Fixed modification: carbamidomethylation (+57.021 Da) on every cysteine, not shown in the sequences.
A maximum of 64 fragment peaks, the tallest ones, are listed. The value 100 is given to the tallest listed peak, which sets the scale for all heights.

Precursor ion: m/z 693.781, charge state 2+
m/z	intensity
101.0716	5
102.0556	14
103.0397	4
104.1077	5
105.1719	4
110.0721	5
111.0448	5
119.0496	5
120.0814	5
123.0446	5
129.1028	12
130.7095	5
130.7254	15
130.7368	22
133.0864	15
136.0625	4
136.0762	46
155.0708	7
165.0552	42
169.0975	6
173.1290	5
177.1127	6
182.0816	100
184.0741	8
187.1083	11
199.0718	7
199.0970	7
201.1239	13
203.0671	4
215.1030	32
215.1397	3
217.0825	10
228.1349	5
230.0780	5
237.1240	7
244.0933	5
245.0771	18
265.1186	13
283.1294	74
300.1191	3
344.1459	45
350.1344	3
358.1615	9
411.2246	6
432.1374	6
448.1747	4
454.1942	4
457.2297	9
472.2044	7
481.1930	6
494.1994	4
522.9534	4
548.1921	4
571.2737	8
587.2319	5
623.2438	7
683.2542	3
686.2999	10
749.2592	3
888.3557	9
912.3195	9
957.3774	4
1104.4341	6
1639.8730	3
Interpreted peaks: 102.0556 [immonium E], 136.0762 [immonium Y], 182.0816 [y1], 187.1083 [a2], 199.0718 [internal SE-H2O], 203.0671 [internal DS], 215.1030 [b2], 217.0825 [internal SE], 228.1349 [internal LN], 230.0780 [internal ND], 245.0771 [internal DE], 265.1186 [y2-H2O], 283.1294 [y2], 344.1459 [b3], 358.1615 [internal DEL], 432.1374 [internal NDSD], 457.2297 [b4], 472.2044 [internal DELN], 481.1930 [y4-H2O], 571.2737 [b5], 683.2542 [y6-H2O], 686.2999 [b6], 888.3557 [b8], 912.3195 [y8-H2O], 957.3774 [b9-H2O], 1104.4341 [b10]
Peptide call: VDELNDSDSETY, confident
PTMs: none | Monoisotopic mass: 1385.5470 Da | Intensity explained: 63% | Bond coverage: 8 of 11 | Organism: Homo sapiens | Precursor neutral mass: 1385.547 Da

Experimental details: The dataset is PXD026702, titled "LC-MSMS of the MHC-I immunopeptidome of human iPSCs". Sample origin: Homo sapiens. Protease digestion: not performed. MS used: Q Exactive HF.